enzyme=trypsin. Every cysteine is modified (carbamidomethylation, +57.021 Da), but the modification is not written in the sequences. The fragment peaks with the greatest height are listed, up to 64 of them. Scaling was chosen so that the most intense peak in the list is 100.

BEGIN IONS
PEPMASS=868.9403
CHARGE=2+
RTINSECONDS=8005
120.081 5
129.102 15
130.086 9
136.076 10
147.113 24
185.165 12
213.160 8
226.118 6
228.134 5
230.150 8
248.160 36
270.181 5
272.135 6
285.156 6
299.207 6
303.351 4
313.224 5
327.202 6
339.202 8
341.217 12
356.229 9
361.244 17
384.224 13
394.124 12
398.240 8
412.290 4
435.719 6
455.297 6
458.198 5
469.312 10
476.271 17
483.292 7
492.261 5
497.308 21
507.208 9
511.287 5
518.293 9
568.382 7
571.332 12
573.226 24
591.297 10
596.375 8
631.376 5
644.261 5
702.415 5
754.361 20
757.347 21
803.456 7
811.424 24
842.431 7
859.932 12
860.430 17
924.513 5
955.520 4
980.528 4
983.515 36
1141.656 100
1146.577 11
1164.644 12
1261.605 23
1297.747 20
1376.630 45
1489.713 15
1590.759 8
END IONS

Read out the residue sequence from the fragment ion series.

Converting the precursor at m/z 868.9403 (2+) to neutral mass gives 1735.866 Da.

The y ladder begins at 19.018 (water plus a proton) and is read from the C-terminus:
y1 147.113: +128.095 = K
y2 248.160: +101.047 = T
y3 361.244: +113.084 = L/I
y4 476.271: +115.027 = D
y5 591.297: +115.026 = D
y6 754.361: +163.064 = Y
y8 980.528: +226.167 = tentatively L/I + L/I
y10 1164.644: +184.116 = a gap that may be A + L/I (this step gives no order)
From the end of the y ladder to the whole peptide (MH+): 572.23 = a gap (residues unknown)

The b series goes from the N-terminus, and its starting value is a proton (1.007):
b2 272.135: +271.128 = a gap that may be D + R (this step gives no order)
b? 458.198: +186.063 = a gap that may be W, or A + D, or E + G (this step gives no order)
b? 573.226: +115.028 = D
b? 644.261: +71.035 = A
b? 757.347: +113.086 = L/I
b? 983.515: +226.168 = tentatively L/I + L/I
b? 1146.577: +163.062 = Y
b? 1261.605: +115.028 = D
b? 1376.630: +115.025 = D
b? 1489.713: +113.083 = L/I
b? 1590.759: +101.046 = T
From the end of the b ladder to the whole peptide (MH+, less water): 128.10 = K

Reading, N- to C-terminus: {271.128}{186.063}DAL{226.168}YDDLTK (unresolved stretches are given as masses). I and L are not distinguished.

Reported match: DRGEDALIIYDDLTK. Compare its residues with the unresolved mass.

271.128: DR, 271.128 by calculation
186.063: GE, 186.064 by calculation
226.168: II, 226.168 by calculation
Peptide mass: 1735.863 Da (calculated).

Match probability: 99%
What each peak is:
m/z 129.102: y1-H2O
m/z 130.086: y1-NH3
m/z 136.076: imm Y
m/z 147.113: y1
m/z 230.150: y2-H2O
m/z 248.160: y2
m/z 272.135: b2
m/z 361.244: y3
m/z 394.124: internal-YDD
m/z 435.719: b8++
m/z 458.198: b4
m/z 476.271: y4
m/z 492.261: b9++
m/z 507.208: internal-IYDD
m/z 573.226: b5
m/z 591.297: y5
m/z 644.261: b6
m/z 754.361: y6
m/z 757.347: b7
m/z 811.424: y14++
m/z 859.932: parent-H2O++
m/z 860.430: parent-NH3++
m/z 955.520: a9
m/z 980.528: y8
m/z 983.515: b9
m/z 1146.577: b10
m/z 1164.644: y10
m/z 1261.605: b11
m/z 1376.630: b12
m/z 1489.713: b13
m/z 1590.759: b14